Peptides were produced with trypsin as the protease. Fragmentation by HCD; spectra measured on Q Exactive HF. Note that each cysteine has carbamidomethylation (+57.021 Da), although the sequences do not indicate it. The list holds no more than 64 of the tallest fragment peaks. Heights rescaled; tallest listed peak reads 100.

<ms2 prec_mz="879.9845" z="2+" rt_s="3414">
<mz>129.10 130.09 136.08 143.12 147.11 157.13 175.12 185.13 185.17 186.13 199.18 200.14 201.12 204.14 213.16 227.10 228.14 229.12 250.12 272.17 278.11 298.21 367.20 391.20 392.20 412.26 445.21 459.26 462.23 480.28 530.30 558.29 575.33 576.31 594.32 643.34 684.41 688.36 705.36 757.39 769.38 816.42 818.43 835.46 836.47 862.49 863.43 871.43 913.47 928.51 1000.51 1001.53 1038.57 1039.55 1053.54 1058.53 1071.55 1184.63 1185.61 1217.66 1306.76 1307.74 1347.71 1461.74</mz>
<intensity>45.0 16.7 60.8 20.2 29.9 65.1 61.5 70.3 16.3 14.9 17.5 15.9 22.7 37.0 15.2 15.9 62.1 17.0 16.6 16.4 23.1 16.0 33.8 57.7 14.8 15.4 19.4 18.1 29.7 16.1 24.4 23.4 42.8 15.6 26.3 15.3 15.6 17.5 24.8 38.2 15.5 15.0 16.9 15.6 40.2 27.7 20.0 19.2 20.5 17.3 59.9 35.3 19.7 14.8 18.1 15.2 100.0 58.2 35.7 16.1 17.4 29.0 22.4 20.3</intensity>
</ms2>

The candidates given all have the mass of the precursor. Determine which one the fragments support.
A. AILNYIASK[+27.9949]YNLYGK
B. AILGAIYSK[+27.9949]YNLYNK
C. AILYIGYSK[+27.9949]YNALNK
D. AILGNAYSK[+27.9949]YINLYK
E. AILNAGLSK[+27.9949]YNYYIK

AILNYIASK[+27.9949]YNLYGK, choice A.

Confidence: probable
Marked peaks: 129.10 [y1-18]; 130.09 [y1-17]; 136.08 [imm(Y)]; 147.11 [y1]; 157.13 [a2]; 185.13 [b2]; 200.14 [int. LN-28]; 204.14 [y2]; 228.14 [int. LN]; 250.12 [int. NY-28]; 278.11 [int. NY]; 298.21 [b3]; 367.20 [y3]; 391.20 [int. LNY]; 412.26 [b4]; 462.23 [int. NYIA]; 480.28 [y4]; 558.29 [b5-17]; 575.33 [b5]; 594.32 [y5]; 688.36 [b12-17(2+)]; 757.39 [y6]; 835.46 [y14-18(2+)]; 913.47 [y7]; 1000.51 [y8]; 1053.54 [y9-18]; 1071.55 [y9]; 1184.63 [y10]; 1347.71 [y11]; 1461.74 [y12]